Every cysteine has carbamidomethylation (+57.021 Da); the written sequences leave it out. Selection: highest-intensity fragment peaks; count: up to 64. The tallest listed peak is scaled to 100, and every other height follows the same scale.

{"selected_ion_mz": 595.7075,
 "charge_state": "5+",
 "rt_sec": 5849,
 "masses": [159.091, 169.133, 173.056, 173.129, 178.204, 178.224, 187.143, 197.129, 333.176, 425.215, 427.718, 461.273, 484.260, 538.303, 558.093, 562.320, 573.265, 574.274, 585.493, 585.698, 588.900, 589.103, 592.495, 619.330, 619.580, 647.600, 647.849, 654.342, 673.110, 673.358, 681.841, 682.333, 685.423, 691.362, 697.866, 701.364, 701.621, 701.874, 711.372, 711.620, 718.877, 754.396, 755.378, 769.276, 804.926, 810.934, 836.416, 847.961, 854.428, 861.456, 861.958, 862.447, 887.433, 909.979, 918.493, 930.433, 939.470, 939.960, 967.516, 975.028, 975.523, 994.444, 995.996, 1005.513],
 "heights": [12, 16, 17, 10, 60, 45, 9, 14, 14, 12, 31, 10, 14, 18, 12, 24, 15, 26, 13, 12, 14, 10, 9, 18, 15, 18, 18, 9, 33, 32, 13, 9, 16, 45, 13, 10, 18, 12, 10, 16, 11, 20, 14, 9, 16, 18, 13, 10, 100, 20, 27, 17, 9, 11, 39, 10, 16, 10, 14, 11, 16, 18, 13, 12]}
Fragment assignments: y(3) +GEK = 333.18, y(4) +K = 461.27, y(5) +T = 562.32, y(6) +E = 691.36, y(7) +Y = 854.43, y(7)^2 = 427.72, y(8) +I = 967.52, y(8)^2 = 484.26, b(2) +DG = 173.06, y(6)-H2O = 673.36, y(7)-H2O = 836.42, b(17)-NH3^2 = 996.00, imm(W) = 159.09
Rank 1: DGNTLTYYRRPWNVASLIYETKGEK
Conf.: fairly confident
Mods: none
Mass error: +0.9 ppm
Bond coverage: 7 of 24
Protein match: Complement component C9 (C9, F7GRY2)
Species: Macaca mulatta
Stretches of unproven order: D1-G2, N3-L17, G23-K25

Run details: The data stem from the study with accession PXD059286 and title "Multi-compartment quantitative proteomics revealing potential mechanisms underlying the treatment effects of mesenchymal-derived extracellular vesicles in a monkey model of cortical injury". Organism of origin: Macaca mulatta. Sample conditions: material: depleted plasma; health: cortical injury of primary motor cortex; time: 14 days after injury (before second infusion). The proteins had been digested by trypsin. MS instrument: Orbitrap Fusion Lumos | fragmentation: HCD.